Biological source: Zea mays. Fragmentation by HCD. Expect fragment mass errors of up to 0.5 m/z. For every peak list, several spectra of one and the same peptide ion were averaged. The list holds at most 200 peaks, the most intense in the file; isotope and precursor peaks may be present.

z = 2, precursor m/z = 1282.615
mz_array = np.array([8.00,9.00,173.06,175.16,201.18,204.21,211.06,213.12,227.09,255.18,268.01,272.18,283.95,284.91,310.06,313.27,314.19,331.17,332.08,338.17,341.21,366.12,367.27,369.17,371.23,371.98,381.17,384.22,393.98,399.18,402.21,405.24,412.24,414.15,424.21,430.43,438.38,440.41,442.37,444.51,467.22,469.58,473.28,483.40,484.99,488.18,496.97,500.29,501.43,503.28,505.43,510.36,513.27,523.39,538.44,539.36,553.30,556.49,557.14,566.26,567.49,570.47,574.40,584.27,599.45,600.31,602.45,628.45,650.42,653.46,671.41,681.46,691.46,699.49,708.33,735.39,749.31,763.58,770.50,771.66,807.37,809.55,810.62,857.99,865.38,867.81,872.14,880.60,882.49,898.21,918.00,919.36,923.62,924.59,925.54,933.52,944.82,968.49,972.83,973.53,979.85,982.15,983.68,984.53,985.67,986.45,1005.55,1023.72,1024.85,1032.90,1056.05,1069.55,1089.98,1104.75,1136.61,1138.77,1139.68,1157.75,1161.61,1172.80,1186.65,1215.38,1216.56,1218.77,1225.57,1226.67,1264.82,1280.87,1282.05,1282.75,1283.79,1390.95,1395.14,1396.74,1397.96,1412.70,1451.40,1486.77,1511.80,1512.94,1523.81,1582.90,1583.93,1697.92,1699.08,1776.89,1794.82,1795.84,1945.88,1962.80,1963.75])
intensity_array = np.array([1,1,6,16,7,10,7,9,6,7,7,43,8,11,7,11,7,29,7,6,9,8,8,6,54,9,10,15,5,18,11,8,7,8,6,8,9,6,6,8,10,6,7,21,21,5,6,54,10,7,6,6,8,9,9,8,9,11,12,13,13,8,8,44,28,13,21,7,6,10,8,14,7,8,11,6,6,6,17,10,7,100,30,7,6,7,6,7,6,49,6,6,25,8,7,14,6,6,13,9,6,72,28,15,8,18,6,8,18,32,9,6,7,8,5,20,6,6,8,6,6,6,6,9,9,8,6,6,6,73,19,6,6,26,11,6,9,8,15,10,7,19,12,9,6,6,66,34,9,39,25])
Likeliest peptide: ATGGDVTPAPDADNGSNTNPLVEVPR, 0.99
Modified residues: none
Formula: C106H170N32O42
Theoretical neutral mass: 2563.2150 Da
Bonds covered: 20 of 25
Stretches of unproven order: A1-T2, G3-D5, N14-G15, P20-L21
Peak labels: b2 at 173.06, y1 at 175.16, y2-NH3 at 255.18, y2 at 272.18, y3 at 371.23, b5-H2O at 384.22, b5 at 402.21, a6 at 473.28, b6-H2O or y4-NH3 at 483.40, y4 at 500.29, a7 at 574.40, b7-H2O at 584.27, y5 at 599.45, y5 13C at 600.31, b7 at 602.45, a8 at 671.41, b8-H2O at 681.46, b8 at 699.49, b9 at 770.50, b9 13C at 771.66, y7 at 809.55, y7 13C at 810.62, y17++ at 898.21, y8 at 923.62, y8 13C at 924.59, y18++ at 933.52, y19++ at 982.15, y9 at 1024.85, y20++ at 1032.90, y10 at 1138.77, y11 at 1225.57, y11 13C at 1226.67, y13 at 1396.74, y14 at 1511.80, y14 13C at 1512.94, b17-NH3 at 1523.81, y15 at 1582.90, y15 13C at 1583.93, y16 at 1697.92, y16 13C at 1699.08, y17-H2O at 1776.89, y17 at 1794.82, y17 13C at 1795.84, y19-NH3 at 1945.88, y19 at 1962.80, y19 13C at 1963.75